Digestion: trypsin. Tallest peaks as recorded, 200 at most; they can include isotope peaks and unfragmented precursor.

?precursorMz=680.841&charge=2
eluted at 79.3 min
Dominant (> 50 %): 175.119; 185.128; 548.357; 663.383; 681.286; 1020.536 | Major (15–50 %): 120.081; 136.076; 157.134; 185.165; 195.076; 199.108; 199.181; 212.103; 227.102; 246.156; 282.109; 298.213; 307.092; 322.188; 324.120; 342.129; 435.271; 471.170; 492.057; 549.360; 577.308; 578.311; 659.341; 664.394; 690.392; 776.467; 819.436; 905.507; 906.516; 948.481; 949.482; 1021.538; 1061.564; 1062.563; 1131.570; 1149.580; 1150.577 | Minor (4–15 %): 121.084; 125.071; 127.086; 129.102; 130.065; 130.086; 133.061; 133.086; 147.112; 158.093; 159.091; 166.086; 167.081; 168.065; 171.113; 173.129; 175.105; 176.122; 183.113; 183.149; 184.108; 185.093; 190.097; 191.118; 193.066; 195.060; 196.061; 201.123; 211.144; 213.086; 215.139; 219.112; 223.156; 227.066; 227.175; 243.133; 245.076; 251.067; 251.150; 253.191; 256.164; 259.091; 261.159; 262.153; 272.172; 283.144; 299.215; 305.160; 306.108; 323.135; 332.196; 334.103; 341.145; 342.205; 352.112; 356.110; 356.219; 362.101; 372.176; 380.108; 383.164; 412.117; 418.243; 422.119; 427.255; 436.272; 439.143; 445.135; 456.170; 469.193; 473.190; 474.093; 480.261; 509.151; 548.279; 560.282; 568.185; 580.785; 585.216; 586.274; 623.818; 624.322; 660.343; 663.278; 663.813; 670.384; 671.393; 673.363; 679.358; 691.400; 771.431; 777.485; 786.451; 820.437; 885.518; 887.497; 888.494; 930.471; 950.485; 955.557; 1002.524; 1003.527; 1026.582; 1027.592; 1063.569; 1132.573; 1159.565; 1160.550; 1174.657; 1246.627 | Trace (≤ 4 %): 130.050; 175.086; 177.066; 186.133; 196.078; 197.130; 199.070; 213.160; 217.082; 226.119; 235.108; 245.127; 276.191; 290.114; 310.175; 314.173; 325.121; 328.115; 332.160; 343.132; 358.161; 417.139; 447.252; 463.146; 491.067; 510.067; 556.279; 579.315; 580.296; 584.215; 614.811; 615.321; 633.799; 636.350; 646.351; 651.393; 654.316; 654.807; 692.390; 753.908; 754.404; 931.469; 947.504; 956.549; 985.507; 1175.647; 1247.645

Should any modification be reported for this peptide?
None to report.

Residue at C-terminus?
The residue is arginine (R).

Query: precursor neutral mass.
1359.667 Da, which is the difference m/z − 1.00728 multiplied by 2.

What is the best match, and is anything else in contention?
NPEDEIDILFR
Confidence in the match: 99%
Next best: none

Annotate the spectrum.
imm F = 120.081 | imm F 13C = 121.084 | y1-NH3 = 158.093 | y1 = 175.119 | y1 13C = 176.122 | a2 = 184.108 | b2-NH3 = 195.076 | b2-NH3 13C = 196.078 | internal PE-CO = 199.108 | internal IL-CO = 199.181 | b2 = 212.103 | internal EI-CO = 215.139 | internal ED-CO = 217.082 | internal ED-H2O = 227.066 | internal PE = 227.102 | internal IL = 227.175 | internal EI = 243.133 | internal ED = 245.076 | internal LF = 261.159 | y2-NH3 = 305.160 | y2 = 322.188 | b3-H2O = 323.135 | b3-NH3 = 324.120 | b3-NH3 13C = 325.121 | y5^2+ = 332.196 | b3 = 341.145 | internal PED = 342.129 | internal IDI = 342.205 | internal PED 13C = 343.132 | internal DEI = 358.161 | y3-NH3 = 418.243 | y3 = 435.271 | y3 13C = 436.272 | b4-NH3 = 439.143 | b4 = 456.170 | internal PEDE = 471.170 | internal DEID = 473.190 | y4 = 548.357 | y4 13C = 549.360 | b5-NH3 = 568.185 | b5 = 585.216 | y10-H2O^2+ = 614.811 | y10^2+ = 623.818 | y10^2+ 13C = 624.322 | y5-NH3 = 646.351 | y5 = 663.383 | y6 = 776.467 | y7-H2O = 887.497 | y7-H2O 13C = 888.494 | y7 = 905.507 | y7 13C = 906.516 | y8-H2O = 1002.524 | y8-H2O 13C = 1003.527 | y8 = 1020.536 | y8 13C = 1021.538 | y9-H2O = 1131.570 | y9-H2O 13C = 1132.573 | y9 = 1149.580 | y9 13C = 1150.577 | y10 = 1246.627

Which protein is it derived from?
non-specific serine/threonine protein kinase (PTSG_02853, F2U3I5, Salpingoeca rosetta), residues 307 to 317.

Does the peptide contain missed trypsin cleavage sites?
It has none.

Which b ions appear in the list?
b2, b3, b4 and b5.

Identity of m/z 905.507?
m/z 905.507, ion y7, the last 7 residues (EIDILFR), charge 1+.